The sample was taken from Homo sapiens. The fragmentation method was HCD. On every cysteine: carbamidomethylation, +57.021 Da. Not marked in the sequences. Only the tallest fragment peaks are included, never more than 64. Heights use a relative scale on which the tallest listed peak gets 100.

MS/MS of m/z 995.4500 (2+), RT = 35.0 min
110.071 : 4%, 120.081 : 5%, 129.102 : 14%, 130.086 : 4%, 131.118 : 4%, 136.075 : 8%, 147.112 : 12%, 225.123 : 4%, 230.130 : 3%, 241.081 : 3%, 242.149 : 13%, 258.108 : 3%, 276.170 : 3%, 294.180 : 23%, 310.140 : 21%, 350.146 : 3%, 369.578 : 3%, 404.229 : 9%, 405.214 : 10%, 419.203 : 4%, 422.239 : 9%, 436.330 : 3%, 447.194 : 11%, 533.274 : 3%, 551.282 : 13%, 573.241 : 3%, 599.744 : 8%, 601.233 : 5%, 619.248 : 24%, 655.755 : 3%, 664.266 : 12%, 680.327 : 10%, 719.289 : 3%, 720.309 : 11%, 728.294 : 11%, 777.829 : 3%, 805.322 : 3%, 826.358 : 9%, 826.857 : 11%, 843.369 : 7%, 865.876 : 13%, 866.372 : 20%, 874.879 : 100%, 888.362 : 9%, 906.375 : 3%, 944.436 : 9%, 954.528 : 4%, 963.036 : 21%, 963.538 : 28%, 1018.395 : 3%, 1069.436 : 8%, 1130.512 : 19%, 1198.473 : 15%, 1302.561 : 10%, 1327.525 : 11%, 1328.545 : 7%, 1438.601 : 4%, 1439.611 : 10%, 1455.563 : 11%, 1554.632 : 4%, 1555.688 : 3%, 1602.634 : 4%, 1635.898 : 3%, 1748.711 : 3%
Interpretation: LQPPDHGDWTYEEQFK
P(correct): 0.99
Modified residues: none | Calculated monoisotopic mass: 1988.8905 Da | Precursor error: -2.5 ppm | From protein: AT-rich interactive domain-containing protein 3A (ARID3A, Q99856) | Location: 215-230 | Protein's organism: Homo sapiens | Neutral mass: 1988.885 Da | Residues whose order the peaks leave open: L1-Q2, G7-D8, T10-Y11
Interpreted peaks: 110.07 immonium H; 120.08 immonium F; 129.10 y1-H2O; 130.09 y1-NH3; 136.08 immonium Y; 147.11 y1; 225.12 b2-NH3; 242.15 b2; 258.11 int. EQ; 276.17 y2-H2O; 294.18 y2; 310.14 int. PPD; 350.15 int. PDH; 404.23 y3-H2O; 405.21 y3-NH3; 422.24 y3; 447.19 int. PPDH; 533.27 b5-H2O; 551.28 b5; 619.25 int. PPDHGD; 680.33 y5; 720.31 b12^2; 777.83 y12^2; 826.36 y13^2; 826.86 y13^2 iso1; 843.37 b8-NH3; 865.88 y14-H2O^2; 866.37 y14-NH3^2; 874.88 y14^2; 944.44 y7; 1130.51 y8; 1302.56 y10; 1439.61 b12; 1554.63 y12